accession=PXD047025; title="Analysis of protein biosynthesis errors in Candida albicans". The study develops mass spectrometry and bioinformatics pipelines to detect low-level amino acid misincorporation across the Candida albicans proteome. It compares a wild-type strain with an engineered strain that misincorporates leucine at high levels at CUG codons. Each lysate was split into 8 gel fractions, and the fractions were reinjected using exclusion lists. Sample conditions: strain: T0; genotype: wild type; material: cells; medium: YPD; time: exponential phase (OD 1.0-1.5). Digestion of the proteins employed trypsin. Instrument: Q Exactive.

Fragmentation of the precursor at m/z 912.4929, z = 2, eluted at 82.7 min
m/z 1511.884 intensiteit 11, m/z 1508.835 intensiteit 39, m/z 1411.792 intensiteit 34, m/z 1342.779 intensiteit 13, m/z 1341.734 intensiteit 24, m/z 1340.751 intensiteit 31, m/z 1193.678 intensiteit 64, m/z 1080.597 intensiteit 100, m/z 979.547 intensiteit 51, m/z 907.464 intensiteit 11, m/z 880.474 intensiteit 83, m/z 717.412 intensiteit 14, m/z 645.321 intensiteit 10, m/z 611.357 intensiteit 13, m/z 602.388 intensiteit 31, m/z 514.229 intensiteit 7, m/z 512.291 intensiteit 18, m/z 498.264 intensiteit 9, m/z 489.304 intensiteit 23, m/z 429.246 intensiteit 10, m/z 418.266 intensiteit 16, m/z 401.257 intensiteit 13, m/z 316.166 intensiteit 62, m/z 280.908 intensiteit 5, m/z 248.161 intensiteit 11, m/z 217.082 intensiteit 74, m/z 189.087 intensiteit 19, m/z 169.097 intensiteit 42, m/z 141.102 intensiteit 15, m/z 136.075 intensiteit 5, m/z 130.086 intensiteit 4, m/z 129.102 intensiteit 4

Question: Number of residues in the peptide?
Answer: Length: 17 residues.

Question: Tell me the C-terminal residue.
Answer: Lysine (K).

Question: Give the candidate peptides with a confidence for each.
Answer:
* SEVPAFLTVYDIAGLTK: 0.99

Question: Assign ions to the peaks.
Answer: 1080.60 [y10], 880.47 [y8], 217.08 [b2], 1193.68 [y11], 316.17 [int PAF], 979.55 [y9], 169.10 [int PA], 1508.84 [y14], 1411.79 [y13], 1340.75 [y12], 602.39 [y6], 489.30 [y5], 189.09 [a2], 418.27 [y4], 141.10 [int PA-CO], 717.41 [y7], 248.16 [y2], 136.08 [immonium Y], 129.10 [y1-H2O], 130.09 [y1-NH3]

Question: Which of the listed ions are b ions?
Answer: b2.

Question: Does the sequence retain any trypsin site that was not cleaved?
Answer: No, none.

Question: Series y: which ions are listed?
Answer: y2, y4, y5, y6, y7, y8, y9, y10, y11, y12, y13 and y14.

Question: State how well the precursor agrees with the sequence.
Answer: m/z calculated: 912.4931. Resulting error: -0.2 ppm.